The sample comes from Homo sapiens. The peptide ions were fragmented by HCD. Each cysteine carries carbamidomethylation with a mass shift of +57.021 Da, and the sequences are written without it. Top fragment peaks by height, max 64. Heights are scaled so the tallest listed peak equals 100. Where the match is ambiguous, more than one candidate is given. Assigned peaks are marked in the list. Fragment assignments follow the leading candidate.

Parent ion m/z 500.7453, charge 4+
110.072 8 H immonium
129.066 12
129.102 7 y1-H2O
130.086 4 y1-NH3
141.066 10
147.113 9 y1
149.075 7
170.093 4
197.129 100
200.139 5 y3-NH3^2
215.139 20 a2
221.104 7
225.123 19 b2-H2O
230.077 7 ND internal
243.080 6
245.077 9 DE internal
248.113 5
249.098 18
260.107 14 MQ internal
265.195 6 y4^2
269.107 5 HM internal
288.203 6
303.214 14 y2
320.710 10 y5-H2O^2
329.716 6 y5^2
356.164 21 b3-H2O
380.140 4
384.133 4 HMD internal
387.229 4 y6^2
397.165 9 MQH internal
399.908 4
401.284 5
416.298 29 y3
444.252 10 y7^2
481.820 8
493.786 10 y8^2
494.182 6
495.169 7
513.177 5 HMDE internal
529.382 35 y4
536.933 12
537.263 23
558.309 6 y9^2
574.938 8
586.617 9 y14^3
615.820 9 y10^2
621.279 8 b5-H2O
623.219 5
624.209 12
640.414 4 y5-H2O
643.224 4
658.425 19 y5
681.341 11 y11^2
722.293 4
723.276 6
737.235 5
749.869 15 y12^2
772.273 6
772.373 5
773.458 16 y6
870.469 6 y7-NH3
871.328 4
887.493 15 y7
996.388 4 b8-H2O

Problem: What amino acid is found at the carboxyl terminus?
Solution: K (lysine).

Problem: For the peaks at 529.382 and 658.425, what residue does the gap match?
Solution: The match is glutamate (E): gap 129.043, residue mass 129.043.

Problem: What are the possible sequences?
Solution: ELMQHMDEVNDELIRK, 99%

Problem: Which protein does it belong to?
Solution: Epidermal growth factor receptor kinase substrate 8-like protein 2 (EPS8L2, Q9H6S3), residues 585 to 600.

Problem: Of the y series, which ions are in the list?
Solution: y1, y2, y3, y4, y5, y6, y7, y8, y9, y10, y11, y12 and y14.